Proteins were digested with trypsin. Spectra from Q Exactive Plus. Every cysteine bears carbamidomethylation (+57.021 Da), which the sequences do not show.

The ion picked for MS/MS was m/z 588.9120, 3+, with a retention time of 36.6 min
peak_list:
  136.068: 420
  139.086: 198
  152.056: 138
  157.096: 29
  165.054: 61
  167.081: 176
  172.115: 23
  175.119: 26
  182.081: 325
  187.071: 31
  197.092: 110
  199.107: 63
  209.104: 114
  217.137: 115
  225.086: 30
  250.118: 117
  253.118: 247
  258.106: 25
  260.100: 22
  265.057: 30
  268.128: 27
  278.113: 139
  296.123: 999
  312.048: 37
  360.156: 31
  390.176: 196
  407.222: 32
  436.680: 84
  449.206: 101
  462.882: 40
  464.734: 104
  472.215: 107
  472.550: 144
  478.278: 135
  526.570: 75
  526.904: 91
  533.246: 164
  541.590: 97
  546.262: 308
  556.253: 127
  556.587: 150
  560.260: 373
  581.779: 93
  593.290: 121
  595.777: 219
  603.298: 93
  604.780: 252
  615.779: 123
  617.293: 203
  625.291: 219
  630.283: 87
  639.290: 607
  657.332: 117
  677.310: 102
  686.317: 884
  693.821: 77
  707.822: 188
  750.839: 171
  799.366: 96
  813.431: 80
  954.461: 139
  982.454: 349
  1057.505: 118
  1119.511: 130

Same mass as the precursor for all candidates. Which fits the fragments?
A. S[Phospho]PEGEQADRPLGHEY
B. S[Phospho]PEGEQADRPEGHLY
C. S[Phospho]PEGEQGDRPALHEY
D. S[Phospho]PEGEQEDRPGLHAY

S[Phospho]PEGEQEDRPGLHAY, choice D.

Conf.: confident, 99%
Peak annotations: 182.081 is y1, 253.118 is y2, 390.176 is y3, 657.332 is y6, 813.431 is y7, 407.222 is y7 2+, 464.734 is y8 2+, 1057.505 is y9, 593.290 is y10 2+, 686.317 is y12 2+, 750.839 is y13 2+, 799.366 is y14 2+, 533.246 is y14 3+, 265.057 is b2, 677.310 is y12-H2O 2+, 167.081 is b2-H3PO4, 296.123 is b3-H3PO4, 639.290 is b12-H3PO4 2+, 707.822 is b13-H3PO4 2+, 556.253 is p-H3PO4 3+, 187.071 is int(EG), 209.104 is int(HA), 258.106 is int(EQ), 556.587 is p-H3PO4 3+ isotope